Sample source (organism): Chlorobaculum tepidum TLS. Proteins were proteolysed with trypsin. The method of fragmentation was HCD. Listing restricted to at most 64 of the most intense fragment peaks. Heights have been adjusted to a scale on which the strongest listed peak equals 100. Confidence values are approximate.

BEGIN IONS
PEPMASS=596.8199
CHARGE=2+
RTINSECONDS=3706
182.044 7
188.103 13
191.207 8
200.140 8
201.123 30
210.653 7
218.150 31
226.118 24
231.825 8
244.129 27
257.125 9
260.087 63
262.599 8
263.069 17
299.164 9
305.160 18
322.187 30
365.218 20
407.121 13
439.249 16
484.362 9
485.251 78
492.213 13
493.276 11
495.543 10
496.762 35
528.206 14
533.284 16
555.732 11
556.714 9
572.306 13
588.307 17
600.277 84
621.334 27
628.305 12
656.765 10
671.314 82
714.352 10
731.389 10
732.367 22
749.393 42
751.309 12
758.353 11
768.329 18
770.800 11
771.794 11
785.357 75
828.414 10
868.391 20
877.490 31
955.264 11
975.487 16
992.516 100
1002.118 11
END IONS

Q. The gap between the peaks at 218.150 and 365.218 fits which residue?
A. The match is phenylalanine (F): gap 147.068, residue mass 147.068.

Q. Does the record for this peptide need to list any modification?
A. Nope.

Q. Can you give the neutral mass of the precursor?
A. The m/z less the proton mass (1.00728), all multiplied by 2, is 1191.625 Da.

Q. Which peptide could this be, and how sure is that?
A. SIDKQQQFAK
Match confidence: 99%

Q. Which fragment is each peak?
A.
m/z 218.150: y2 +AK
m/z 365.218: y3 +F
m/z 493.276: y4 +Q
m/z 621.334: y5 +Q
m/z 749.393: y6 +Q
m/z 877.490: y7 +K
m/z 439.249: y7++
m/z 992.516: y8 +D
m/z 496.762: y8++
m/z 201.123: b2 +SI
m/z 572.306: b5 +DKQ
m/z 828.414: b7 +QQ
m/z 975.487: b8 +F
m/z 200.140: y2-H2O
m/z 732.367: y6-NH3
m/z 588.307: prec-NH3++

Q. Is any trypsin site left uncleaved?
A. Count: 1. Location: after K4.

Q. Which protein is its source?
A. Pyruvate flavodoxin/ferrodoxin oxidoreductase (nifJ, Q8KC02), residues 894 to 903.

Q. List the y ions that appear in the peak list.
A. y2, y3, y4, y5, y6, y7 and y8.